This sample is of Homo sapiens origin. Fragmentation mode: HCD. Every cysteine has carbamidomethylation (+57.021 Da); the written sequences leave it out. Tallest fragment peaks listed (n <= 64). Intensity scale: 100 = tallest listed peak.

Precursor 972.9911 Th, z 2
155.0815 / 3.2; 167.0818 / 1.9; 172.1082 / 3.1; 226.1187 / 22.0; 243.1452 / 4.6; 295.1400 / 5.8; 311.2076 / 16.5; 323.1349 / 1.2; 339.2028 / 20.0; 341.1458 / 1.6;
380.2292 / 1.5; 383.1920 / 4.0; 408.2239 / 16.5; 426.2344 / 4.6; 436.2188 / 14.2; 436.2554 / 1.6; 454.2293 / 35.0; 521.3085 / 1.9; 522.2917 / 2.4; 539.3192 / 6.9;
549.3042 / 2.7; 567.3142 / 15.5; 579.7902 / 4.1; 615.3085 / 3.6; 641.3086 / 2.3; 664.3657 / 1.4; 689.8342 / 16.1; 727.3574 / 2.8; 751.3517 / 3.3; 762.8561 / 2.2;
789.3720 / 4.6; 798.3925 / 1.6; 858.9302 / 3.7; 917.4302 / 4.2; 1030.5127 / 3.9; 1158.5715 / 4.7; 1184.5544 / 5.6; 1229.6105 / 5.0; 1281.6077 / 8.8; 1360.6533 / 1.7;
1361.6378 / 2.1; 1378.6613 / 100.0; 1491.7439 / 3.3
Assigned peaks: 727.3574 y6 | 798.3925 y7 +A | 1184.5544 y11 | 1281.6077 y12 +P | 641.3086 y12++ | 1378.6613 y13 +P | 689.8342 y13++ | 1491.7439 y14 +I | 858.9302 y17++ +PGA | 383.1920 b4 | 454.2293 b5 +A | 567.3142 b6 +I | 664.3657 b7 +P | 1360.6533 y13-H2O | 1361.6378 y13-NH3 | 436.2188 b5-H2O | 549.3042 b6-H2O | 426.2344 a5 | 539.3192 a6 | 155.0815 PG internal | 226.1187 PGA internal | 339.2028 LPGA internal | 436.2554 PGAIP internal
Possible identities:
#1 DLPGAIPPPMSAAHQLQAM (confidence 90%)
Modified residues: none
Elemental formula: C85H137N23O25S2
Theoretical neutral mass: 1943.9597 Da
Precursor mass error: +4.1 ppm
Protein match: Arginine-glutamic acid dipeptide repeats protein (RERE, Q9P2R6)
Taxon: Homo sapiens
Measured neutral mass: 1943.968 Da
Stretches of unproven order: D1-L2, P3-G4, P9-A12, H14-M19